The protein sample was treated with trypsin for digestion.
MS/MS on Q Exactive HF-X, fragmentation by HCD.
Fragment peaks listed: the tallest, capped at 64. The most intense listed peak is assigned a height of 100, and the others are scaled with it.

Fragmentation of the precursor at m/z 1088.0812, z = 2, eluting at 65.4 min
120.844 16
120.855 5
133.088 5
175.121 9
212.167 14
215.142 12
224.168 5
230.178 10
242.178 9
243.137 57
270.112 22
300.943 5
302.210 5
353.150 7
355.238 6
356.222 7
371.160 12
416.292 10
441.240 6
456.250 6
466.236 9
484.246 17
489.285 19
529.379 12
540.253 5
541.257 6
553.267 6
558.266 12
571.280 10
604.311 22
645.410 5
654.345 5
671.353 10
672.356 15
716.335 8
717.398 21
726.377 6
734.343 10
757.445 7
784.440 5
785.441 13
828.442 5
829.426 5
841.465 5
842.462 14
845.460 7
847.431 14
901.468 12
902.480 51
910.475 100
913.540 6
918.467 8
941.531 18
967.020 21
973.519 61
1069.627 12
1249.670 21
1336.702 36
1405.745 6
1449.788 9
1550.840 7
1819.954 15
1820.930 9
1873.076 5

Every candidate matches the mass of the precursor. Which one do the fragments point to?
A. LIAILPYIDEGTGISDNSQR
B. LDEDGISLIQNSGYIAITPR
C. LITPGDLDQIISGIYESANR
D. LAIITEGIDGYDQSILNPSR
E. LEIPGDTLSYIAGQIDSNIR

E fits best.

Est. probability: 99%
Peak assignments: 175.121 (y1), 489.285 (y4), 604.311 (y5), 717.398 (y6), 845.460 (y7), 902.480 (y8), 973.519 (y9), 1249.670 (y11), 1336.702 (y12), 1449.788 (y13), 1550.840 (y14), 1819.954 (y17), 910.475 (y17 2+), 967.020 (y18 2+), 243.137 (b2), 356.222 (b3), 726.377 (b7), 901.468 (y17-H2O 2+), 215.142 (a2), 270.112 (internal PGD), 371.160 (internal PGDT), 484.246 (internal PGDTL), 571.280 (internal PGDTLS)